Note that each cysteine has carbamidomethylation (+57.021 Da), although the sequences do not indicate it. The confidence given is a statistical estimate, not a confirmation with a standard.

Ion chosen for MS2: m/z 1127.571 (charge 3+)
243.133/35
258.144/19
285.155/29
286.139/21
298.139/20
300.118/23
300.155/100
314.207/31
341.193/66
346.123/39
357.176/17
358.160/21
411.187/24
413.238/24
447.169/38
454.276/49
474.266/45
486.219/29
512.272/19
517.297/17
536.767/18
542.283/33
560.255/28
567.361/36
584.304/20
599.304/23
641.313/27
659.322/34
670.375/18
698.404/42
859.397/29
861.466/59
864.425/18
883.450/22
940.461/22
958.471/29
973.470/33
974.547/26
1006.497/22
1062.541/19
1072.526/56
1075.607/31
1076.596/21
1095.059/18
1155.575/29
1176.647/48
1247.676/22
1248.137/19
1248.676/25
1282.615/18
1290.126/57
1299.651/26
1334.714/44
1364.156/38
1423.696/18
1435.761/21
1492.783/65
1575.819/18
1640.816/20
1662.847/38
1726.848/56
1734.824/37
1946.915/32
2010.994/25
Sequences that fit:
  ALDLELFPDEAVSSTTVTAVNLPEGVTDGELR and a sodium ion in place of a proton (+21.982 Da), position not fixed by the fragments, 40%
Neutral mass: 3379.691 Da
Marked peaks:
258.144,internal-AVS
285.155,internal-AVN
286.139,internal-EGV
300.155,b3
358.160,internal-DLE
413.238,b4
474.266,y4
536.767,y10 2+
542.283,b5
584.304,y11-H2O 2+
1072.526,y10
1282.615,y12-NH3
1290.126,y25 2+
1299.651,y12

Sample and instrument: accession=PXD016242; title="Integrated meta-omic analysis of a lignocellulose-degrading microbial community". Sample details: organism: SEM1b microbial consortium (Ruminiclostridium thermocellum, Coprothermobacter proteolyticus, Methanothermobacter thermautotrophicus and others); material: cells from culture; medium: spruce cellulose medium; time: 18 h. Proteolysis was carried out with trypsin. Spectra were acquired by HCD fragmentation; the instrument was Q Exactive.